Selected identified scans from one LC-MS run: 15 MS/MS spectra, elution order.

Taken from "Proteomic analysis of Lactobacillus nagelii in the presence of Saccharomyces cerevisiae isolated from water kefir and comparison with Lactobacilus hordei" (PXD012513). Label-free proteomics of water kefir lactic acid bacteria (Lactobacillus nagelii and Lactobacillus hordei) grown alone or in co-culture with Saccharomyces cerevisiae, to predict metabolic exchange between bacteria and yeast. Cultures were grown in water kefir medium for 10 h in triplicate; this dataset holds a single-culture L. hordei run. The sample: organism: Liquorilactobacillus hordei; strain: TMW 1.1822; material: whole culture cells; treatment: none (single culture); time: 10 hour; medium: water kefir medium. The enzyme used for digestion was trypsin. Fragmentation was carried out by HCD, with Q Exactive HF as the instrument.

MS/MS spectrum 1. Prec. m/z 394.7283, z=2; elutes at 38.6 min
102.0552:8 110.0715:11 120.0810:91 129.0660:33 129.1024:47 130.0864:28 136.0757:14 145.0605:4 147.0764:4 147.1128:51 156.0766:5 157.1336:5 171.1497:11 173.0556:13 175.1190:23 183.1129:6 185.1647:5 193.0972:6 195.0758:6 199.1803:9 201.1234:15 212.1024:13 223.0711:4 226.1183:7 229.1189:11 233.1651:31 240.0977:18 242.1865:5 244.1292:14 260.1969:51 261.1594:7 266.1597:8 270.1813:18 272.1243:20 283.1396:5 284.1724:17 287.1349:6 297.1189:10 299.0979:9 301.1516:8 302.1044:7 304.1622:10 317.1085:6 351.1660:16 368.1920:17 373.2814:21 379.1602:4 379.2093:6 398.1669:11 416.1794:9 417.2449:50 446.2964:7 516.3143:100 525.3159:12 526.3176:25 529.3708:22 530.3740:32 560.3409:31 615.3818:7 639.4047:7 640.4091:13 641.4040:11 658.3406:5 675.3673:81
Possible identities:
  IDNSVLK: 99%
Formula: C34H61N9O12
Monoisotopic mass: 787.4440 Da
Backbone bonds with an ion: 5 of 6
Precursor neutral mass: 787.442 Da
What each peak is:
129.1024 y1-H2O
130.0864 y1-NH3
147.1128 y1
201.1234 a2
229.1189 b2
242.1865 y2-H2O
260.1969 y2
283.1396 NSV-H2O internal
299.0979 DNS-H2O internal
301.1516 NSV internal
317.1085 DNS internal
416.1794 DNSV internal
446.2964 y4
560.3409 y5
658.3406 y6-NH3
675.3673 y6

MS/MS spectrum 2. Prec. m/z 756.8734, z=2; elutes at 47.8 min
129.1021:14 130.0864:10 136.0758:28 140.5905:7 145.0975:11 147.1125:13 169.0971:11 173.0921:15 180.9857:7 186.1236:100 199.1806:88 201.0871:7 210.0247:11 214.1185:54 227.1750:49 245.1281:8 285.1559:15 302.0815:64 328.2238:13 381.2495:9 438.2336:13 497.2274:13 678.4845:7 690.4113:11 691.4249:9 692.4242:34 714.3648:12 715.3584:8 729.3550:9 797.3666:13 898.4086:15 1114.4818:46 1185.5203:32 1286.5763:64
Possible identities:
  LITASETTEEQYK: 99%
Formula: C65H105N15O26
Monoisotopic mass: 1511.7355 Da
Backbone bonds with an ion: 7 of 12
From protein: Polyphosphate kinase (ppk, A0A3S6QNH4)
Residues: 115-127
Precursor neutral mass: 1511.732 Da
What each peak is:
129.1021 y1-H2O
130.0864 y1-NH3
136.0758 Y immonium
145.0975 TA-CO internal
147.1125 y1
173.0921 TA internal
199.1806 a2
227.1750 b2
328.2238 b3
381.2495 b4-H2O
438.2336 y3
797.3666 y6
898.4086 y7
1114.4818 y9
1185.5203 y10
1286.5763 y11

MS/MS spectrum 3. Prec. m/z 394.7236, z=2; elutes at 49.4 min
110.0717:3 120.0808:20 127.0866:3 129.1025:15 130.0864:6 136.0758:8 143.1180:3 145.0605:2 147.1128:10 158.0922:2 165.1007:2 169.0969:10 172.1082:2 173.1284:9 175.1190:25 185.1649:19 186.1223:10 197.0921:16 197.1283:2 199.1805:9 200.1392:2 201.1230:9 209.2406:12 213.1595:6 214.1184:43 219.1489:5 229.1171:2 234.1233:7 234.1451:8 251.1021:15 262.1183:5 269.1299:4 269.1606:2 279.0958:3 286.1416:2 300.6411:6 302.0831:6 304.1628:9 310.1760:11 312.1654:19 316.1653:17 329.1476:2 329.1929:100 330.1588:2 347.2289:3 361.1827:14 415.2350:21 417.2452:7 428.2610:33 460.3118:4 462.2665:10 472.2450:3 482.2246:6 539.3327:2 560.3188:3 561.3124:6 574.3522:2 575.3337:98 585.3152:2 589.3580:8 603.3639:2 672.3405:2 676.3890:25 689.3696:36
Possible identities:
  VNFVPGR: 99%
Formula: C36H57N11O9
Monoisotopic mass: 787.4341 Da
Backbone bonds with an ion: 5 of 6
From protein: Valine--tRNA ligase (valS, A0A3Q8CCW3)
Residues: 402-408
Precursor neutral mass: 787.433 Da
What each peak is:
120.0808 F immonium
158.0922 y1-NH3
175.1190 y1
186.1223 a2
197.0921 b2-NH3
197.1283 VP internal
214.1184 b2
234.1233 NF-CO internal
262.1183 NF internal
312.1654 y3-NH3
329.1929 y3
361.1827 b3
428.2610 y4
575.3337 y5
672.3405 y6-NH3
689.3696 y6

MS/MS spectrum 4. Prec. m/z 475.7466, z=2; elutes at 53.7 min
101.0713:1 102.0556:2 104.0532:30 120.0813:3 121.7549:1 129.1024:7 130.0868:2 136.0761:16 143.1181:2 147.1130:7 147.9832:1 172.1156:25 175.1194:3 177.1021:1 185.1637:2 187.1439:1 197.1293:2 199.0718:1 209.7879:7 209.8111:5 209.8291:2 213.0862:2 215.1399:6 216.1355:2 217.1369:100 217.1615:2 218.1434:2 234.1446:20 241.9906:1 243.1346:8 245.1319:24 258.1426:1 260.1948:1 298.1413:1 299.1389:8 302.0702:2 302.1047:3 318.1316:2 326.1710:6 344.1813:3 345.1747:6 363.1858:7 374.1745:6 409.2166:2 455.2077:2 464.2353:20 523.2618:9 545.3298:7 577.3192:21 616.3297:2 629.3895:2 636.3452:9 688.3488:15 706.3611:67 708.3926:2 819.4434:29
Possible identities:
  MLELTESK: 99%
Formula: C40H71N9O15S
Monoisotopic mass: 949.4790 Da
Backbone bonds with an ion: 7 of 7
From protein: Helicase (BSQ49_02180, A0A3Q8CX32)
Residues: 122-129
Precursor neutral mass: 949.479 Da
What each peak is:
102.0556 E immonium
104.0532 M immonium
129.1024 y1-H2O
130.0868 y1-NH3
147.1130 y1
187.1439 LT-CO internal
197.1293 LT-H2O internal
215.1399 LT internal
216.1355 y2-H2O
217.1369 a2
234.1446 y2
243.1346 LE internal
245.1319 b2
318.1316 TES internal
326.1710 ELT-H2O internal
344.1813 ELT internal
345.1747 y3-H2O
363.1858 y3
374.1745 b3
464.2353 y4
577.3192 y5
688.3488 y6-H2O
706.3611 y6
819.4434 y7

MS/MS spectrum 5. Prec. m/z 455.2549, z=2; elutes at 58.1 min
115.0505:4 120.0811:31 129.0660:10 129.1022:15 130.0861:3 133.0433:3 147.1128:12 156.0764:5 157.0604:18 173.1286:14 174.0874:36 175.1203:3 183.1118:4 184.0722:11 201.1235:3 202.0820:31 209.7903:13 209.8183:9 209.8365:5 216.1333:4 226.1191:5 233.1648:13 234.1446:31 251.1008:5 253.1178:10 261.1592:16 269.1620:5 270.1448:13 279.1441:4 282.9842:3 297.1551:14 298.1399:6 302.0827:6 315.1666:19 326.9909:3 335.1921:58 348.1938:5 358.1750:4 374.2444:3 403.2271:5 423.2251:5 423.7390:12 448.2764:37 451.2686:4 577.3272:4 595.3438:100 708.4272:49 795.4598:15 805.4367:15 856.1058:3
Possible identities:
  NSLFITSK: 99%
Formula: C41H68N10O13
Monoisotopic mass: 908.4967 Da
Backbone bonds with an ion: 7 of 7
From protein: 2,5-diketo-D-gluconic acid reductase (BSQ49_11720, A0A3S6QRQ7)
Residues: 71-78
Precursor neutral mass: 908.495 Da
What each peak is:
120.0811 F immonium
129.1022 y1-H2O
130.0861 y1-NH3
147.1128 y1
173.1286 SL-CO internal
174.0874 a2
183.1118 SL-H2O internal
184.0722 b2-H2O
201.1235 SL internal
202.0820 b2
216.1333 y2-H2O
233.1648 LF-CO internal
234.1446 y2
261.1592 LF internal
297.1551 b3-H2O
298.1399 b3-NH3
315.1666 b3
335.1921 y3
348.1938 SLF internal
374.2444 LFI internal
448.2764 y4
595.3438 y5
708.4272 y6
795.4598 y7

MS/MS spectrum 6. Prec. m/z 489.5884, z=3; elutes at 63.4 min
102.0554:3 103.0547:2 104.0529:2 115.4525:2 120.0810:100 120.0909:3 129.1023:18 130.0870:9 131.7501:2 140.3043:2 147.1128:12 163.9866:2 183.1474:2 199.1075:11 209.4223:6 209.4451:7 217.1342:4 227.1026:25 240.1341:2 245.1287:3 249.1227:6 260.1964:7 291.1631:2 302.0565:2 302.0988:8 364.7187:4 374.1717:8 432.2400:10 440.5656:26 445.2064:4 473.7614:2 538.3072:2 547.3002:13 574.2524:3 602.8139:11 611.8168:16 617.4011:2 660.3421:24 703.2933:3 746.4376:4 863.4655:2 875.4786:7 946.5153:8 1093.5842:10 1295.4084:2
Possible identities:
  FPEFAEEKTQLK: 99%
Formula: C68H103N15O21
Monoisotopic mass: 1465.7453 Da
Backbone bonds with an ion: 9 of 11
From protein: ATP-dependent 6-phosphofructokinase (pfkA, A0A3S6QPA1)
Residues: 73-84
Precursor neutral mass: 1465.743 Da
What each peak is:
102.0554 E immonium
120.0810 F immonium
129.1023 y1-H2O
130.0870 y1-NH3
147.1128 y1
199.1075 PE-CO internal
217.1342 a2
227.1026 PE internal
245.1287 b2
260.1964 y2
364.7187 y6-H2O 2+
374.1717 b3
440.5656 y11 3+
445.2064 PEFA internal
473.7614 y8 2+
547.3002 y9 2+
574.2524 PEFAE internal
602.8139 y10-H2O 2+
611.8168 y10 2+
617.4011 y5
660.3421 y11 2+
703.2933 PEFAEE internal
746.4376 y6
875.4786 y7
946.5153 y8
1093.5842 y9

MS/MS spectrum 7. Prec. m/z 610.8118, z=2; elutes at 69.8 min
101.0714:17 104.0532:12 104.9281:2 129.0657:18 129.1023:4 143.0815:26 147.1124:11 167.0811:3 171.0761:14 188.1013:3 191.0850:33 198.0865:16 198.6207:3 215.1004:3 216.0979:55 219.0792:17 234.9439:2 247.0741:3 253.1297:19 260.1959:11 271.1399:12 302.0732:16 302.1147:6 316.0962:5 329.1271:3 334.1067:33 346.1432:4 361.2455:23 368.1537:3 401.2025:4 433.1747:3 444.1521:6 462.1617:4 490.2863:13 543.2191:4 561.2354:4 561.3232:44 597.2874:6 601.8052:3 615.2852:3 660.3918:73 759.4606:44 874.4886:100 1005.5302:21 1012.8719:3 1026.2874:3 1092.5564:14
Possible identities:
  GASMDVVAETIK: 99%
Formula: C51H89N13O19S
Monoisotopic mass: 1219.6118 Da
Backbone bonds with an ion: 10 of 11
From protein: UPF0210 protein BSQ49_00315 (BSQ49_00315, A0A3Q8CKZ9)
Residues: 228-239
Precursor neutral mass: 1219.609 Da
What each peak is:
101.0714 a2
104.0532 M immonium
129.0657 b2
129.1023 y1-H2O
147.1124 y1
188.1013 a3
191.0850 SM-CO internal
198.0865 b3-H2O
215.1004 DV internal
216.0979 b3
219.0792 SM internal
247.0741 MD internal
260.1959 y2
316.0962 SMD-H2O internal
329.1271 b4-H2O
334.1067 SMD internal
346.1432 MDV internal
361.2455 y3
401.2025 VAET internal
433.1747 SMDV internal
444.1521 b5-H2O
462.1617 b5
490.2863 y4
543.2191 b6-H2O
561.2354 b6
561.3232 y5
601.8052 precursor-H2O 2+
660.3918 y6
759.4606 y7
874.4886 y8
1005.5302 y9
1092.5564 y10

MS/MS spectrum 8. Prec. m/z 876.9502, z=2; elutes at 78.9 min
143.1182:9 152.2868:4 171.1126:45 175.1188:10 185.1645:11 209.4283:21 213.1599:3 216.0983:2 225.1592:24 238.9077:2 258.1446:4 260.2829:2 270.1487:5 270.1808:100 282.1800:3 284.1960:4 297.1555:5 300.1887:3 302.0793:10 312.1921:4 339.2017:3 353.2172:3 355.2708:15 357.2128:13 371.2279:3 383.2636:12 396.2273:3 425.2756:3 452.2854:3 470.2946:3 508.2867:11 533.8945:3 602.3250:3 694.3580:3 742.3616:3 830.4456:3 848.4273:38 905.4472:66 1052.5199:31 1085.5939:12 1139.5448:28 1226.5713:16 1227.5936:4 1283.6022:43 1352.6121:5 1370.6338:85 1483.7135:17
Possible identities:
  VAVISGSSFGPGGEGYIR: 99%
Formula: C78H121N21O25
Monoisotopic mass: 1751.8842 Da
Backbone bonds with an ion: 12 of 17
From protein: Aminotransferase (BSQ49_02385, A0A3Q8CLB4)
Residues: 348-365
Precursor neutral mass: 1751.886 Da
What each peak is:
143.1182 a2
171.1126 b2
175.1188 y1
185.1645 VI-CO internal
213.1599 VI internal
258.1446 ISG internal
270.1808 b3
282.1800 VIS-H2O internal
284.1960 AVI internal
300.1887 VIS internal
355.2708 a4
357.2128 VISG internal
371.2279 AVIS internal
383.2636 b4
452.2854 b5-H2O
470.2946 b5
508.2867 y4
694.3580 y6
742.3616 y15 2+
830.4456 b9-H2O
848.4273 y8
905.4472 y9
1052.5199 y10
1139.5448 y11
1226.5713 y12
1227.5936 b14-H2O
1283.6022 y13
1352.6121 y14-H2O
1370.6338 y14
1483.7135 y15

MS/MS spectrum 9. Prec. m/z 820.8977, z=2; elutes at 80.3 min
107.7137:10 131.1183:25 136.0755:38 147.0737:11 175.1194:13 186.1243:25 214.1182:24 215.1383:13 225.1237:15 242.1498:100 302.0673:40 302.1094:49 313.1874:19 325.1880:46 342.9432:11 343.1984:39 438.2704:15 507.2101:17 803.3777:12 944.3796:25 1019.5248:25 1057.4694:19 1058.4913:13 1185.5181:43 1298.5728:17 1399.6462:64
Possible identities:
  IQTIQINADHPFED: 90%
Formula: C72H109N19O25
Monoisotopic mass: 1639.7842 Da
Backbone bonds with an ion: 6 of 13
From protein: Metallophosphoesterase (BSQ49_03545, A0A3S6QSS3)
Residues: 252-265
Precursor neutral mass: 1639.781 Da
What each peak is:
215.1383 TI internal
225.1237 b2-NH3
242.1498 b2
325.1880 b3-H2O
343.1984 b3
438.2704 b4-H2O
507.2101 y4
944.3796 y8
1057.4694 y9
1185.5181 y10
1399.6462 y12

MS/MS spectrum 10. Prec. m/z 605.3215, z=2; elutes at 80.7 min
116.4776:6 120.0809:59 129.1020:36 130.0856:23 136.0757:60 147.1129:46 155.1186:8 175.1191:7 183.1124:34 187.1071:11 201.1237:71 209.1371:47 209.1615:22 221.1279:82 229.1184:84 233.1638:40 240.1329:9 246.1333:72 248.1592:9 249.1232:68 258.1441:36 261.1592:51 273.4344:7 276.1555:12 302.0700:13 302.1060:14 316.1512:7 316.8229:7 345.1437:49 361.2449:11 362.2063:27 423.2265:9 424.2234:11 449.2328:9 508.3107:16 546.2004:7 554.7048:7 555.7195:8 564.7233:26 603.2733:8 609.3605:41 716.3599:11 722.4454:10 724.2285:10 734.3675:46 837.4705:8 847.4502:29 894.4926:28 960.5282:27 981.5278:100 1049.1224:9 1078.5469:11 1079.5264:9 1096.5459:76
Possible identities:
  IDSGDITFLTK: 99%
Formula: C54H88N12O19
Monoisotopic mass: 1208.6289 Da
Backbone bonds with an ion: 10 of 10
From protein: Nicotinate phosphoribosyltransferase (BSQ49_03105, A0A3S6QN32)
Residues: 261-271
Precursor neutral mass: 1208.628 Da
What each peak is:
120.0809 F immonium
129.1020 y1-H2O
130.0856 y1-NH3
147.1129 y1
201.1237 a2
229.1184 b2
248.1592 y2
316.1512 b3
361.2449 y3
508.3107 y4
609.3605 y5
722.4454 y6
837.4705 y7
894.4926 y8
981.5278 y9
1078.5469 y10-H2O
1079.5264 y10-NH3
1096.5459 y10
Likely also present: TFLLEGVTGSGK, 2+, precursor 604.83. Ions: b2 249.1232, b3 362.2063, y5 449.2328, y8 734.3675, y9 847.4502

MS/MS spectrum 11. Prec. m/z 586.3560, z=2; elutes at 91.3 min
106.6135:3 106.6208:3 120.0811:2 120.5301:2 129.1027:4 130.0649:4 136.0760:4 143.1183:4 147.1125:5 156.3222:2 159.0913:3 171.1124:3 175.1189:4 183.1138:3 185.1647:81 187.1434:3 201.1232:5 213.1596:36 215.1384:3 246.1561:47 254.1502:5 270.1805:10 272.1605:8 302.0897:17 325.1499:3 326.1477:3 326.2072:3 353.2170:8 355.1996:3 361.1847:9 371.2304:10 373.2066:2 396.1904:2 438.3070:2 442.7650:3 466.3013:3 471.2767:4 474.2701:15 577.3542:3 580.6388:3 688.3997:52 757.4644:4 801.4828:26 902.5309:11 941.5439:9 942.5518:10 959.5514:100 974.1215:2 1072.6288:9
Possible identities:
  VLGTLTILDAR: 99%
Formula: C52H94N14O16
Monoisotopic mass: 1170.6972 Da
Backbone bonds with an ion: 9 of 10
From protein: Uncharacterized protein (BSQ49_12475, A0A3S6QXV3)
Residues: 783-793
Precursor neutral mass: 1170.697 Da
What each peak is:
143.1183 LG-CO internal
171.1124 LG internal
175.1189 y1
185.1647 a2
187.1434 TL-CO internal
213.1596 b2
215.1384 TL internal
246.1561 y2
254.1502 LGT-H2O internal
270.1805 b3
272.1605 LGT internal
353.2170 b4-H2O
361.1847 y3
371.2304 b4
373.2066 GTLT internal
442.7650 y8-H2O 2+
466.3013 b5-H2O
471.2767 y9-H2O 2+
474.2701 y4
577.3542 precursor-H2O 2+
688.3997 y6
801.4828 y7
902.5309 y8
941.5439 y9-H2O
942.5518 y9-H2O isotope
959.5514 y9
1072.6288 y10

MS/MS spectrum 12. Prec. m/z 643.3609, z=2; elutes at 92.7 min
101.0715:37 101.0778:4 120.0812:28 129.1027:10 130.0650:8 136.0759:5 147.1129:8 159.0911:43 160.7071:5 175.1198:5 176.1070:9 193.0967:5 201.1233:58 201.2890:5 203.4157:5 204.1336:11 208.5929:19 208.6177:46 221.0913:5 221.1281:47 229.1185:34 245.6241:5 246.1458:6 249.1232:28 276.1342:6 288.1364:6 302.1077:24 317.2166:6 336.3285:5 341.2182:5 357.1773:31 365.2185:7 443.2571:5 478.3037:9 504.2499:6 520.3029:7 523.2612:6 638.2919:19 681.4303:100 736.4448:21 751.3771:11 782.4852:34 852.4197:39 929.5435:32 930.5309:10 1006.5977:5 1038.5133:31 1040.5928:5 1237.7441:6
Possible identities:
  DLQFTPGPLLGK: 99%
Formula: C60H96N14O17
Monoisotopic mass: 1284.7078 Da
Backbone bonds with an ion: 7 of 11
From protein: CCA-adding enzyme (cca, A0A3S6QP85)
Residues: 360-371
Precursor neutral mass: 1284.707 Da
What each peak is:
101.0715 Q immonium
120.0812 F immonium
129.1027 y1-H2O
147.1129 y1
201.1233 a2
204.1336 y2
221.1281 FT-CO internal
229.1185 b2
249.1232 FT internal
276.1342 QF internal
317.2166 y3
341.2182 y7 2+
357.1773 b3
365.2185 PGPL internal
478.3037 PGPLL internal
504.2499 b4
520.3029 y10-H2O 2+
681.4303 y7
782.4852 y8
929.5435 y9

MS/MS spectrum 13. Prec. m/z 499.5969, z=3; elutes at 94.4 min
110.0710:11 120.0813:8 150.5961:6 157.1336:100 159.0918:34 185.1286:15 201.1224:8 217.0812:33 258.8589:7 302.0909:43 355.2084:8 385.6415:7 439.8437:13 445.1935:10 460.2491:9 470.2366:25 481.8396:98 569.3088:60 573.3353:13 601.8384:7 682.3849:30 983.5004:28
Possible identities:
  ALTDIDWLVDAHK: 99%
Formula: C68H105N17O21
Monoisotopic mass: 1495.7671 Da
Backbone bonds with an ion: 6 of 12
From protein: Exopolyphosphatase (BSQ49_04575, A0A3S6QNK2)
Residues: 189-201
Precursor neutral mass: 1495.769 Da
What each peak is:
110.0710 H immonium
157.1336 a2
159.0918 W immonium
185.1286 b2
217.0812 TD internal
355.2084 y3
445.1935 TDID internal
470.2366 y4
569.3088 y5
682.3849 y6
983.5004 y8

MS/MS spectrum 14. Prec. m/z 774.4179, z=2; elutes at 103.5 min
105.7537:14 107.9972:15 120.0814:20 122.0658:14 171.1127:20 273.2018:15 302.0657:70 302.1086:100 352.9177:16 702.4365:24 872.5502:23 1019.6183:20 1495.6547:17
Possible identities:
  VANEDFVAITLLDK: 90%
Formula: C70H114N16O23
Monoisotopic mass: 1546.8243 Da
Backbone bonds with an ion: 4 of 13
From protein: Nuclease SbcCD subunit D (sbcD, A0A3Q8CX39)
Residues: 282-295
Precursor neutral mass: 1546.821 Da
What each peak is:
120.0814 F immonium
171.1127 b2
702.4365 y6
872.5502 y8
1019.6183 y9

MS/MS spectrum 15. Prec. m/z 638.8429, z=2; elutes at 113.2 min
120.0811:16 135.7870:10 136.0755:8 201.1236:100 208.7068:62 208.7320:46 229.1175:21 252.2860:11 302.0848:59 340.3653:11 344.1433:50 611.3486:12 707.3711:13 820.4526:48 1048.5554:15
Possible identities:
  DLDILDGFQLK: 90%
Formula: C58H93N13O19
Monoisotopic mass: 1275.6711 Da
Backbone bonds with an ion: 4 of 10
From protein: Probable cell division protein WhiA (whiA, A0A3Q8CBM3)
Residues: 99-109
Precursor neutral mass: 1275.671 Da
What each peak is:
120.0811 F immonium
201.1236 a2
229.1175 b2
344.1433 b3
707.3711 y6
820.4526 y7
1048.5554 y9